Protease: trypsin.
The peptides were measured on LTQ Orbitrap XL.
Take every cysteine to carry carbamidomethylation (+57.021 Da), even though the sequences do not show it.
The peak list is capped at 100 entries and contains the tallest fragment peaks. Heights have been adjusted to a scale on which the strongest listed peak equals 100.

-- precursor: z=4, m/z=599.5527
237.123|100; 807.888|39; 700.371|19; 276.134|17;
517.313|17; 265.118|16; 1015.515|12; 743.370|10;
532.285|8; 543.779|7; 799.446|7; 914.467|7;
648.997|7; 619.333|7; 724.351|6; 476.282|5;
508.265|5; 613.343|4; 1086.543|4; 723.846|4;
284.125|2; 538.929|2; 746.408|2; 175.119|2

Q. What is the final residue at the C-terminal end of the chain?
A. Arginine, written R.

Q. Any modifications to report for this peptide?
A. No, none.

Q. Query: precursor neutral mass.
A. 2394.182 Da, where the mass equals 4 times (m/z − 1.00728).

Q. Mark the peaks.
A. a2 = 237.123, y16^2+ = 807.888, y6 = 700.371, int FQ = 276.134, int FQKL = 517.313, b2 = 265.118, y9 = 1015.515, y10^2+ = 543.779, y7 = 799.446, y8 = 914.467, y14^2+ isotope = 724.351, y4 = 476.282, y9^2+ = 508.265, y5 = 613.343, y10 = 1086.543, y14^2+ = 723.846, int PAD = 284.125, y16^3+ = 538.929, y1 = 175.119

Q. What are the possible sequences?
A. TYFQKLPADGSTATDVSHSTIR 99%

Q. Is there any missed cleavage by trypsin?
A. 1 left uncut: after K5.

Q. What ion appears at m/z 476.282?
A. The ion y4 gives the peak at m/z 476.282; it corresponds to the last 4 residues (STIR), charge 1+.

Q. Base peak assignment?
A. m/z 237.123 = a2; the first 2 residues (TY), charge 1+, minus CO.